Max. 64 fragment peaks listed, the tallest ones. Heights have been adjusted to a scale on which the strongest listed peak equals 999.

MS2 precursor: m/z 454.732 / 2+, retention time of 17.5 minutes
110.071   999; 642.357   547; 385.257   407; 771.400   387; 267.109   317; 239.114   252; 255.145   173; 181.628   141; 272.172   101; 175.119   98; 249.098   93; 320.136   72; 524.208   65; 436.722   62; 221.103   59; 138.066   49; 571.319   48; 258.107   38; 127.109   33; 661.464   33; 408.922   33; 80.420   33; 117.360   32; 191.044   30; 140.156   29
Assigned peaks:
175.119: y1
272.172: y2
385.257: y3
571.319: y5
642.357: y6
771.400: y7
267.109: b2
524.208: b5
255.145: y2-NH3
249.098: b2-H2O
320.136: b3-H2O
239.114: a2
258.107: int. AAD
110.071: imm. H
First choice: HEAADLPR
Confidence: near certain
Runners-up: none
PTMs: none; Share of listed intensity explained: 87%; Measured neutral mass: 907.449 Da

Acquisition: Sample: Arabidopsis thaliana. Sample details: genotype: DCS1 overexpression (YFP tag); treatment: immunoprecipitation bait DCS1 (YFP tag). Peptides were produced with trypsin as the protease. Fragmentation by HCD; spectra measured on Orbitrap Fusion.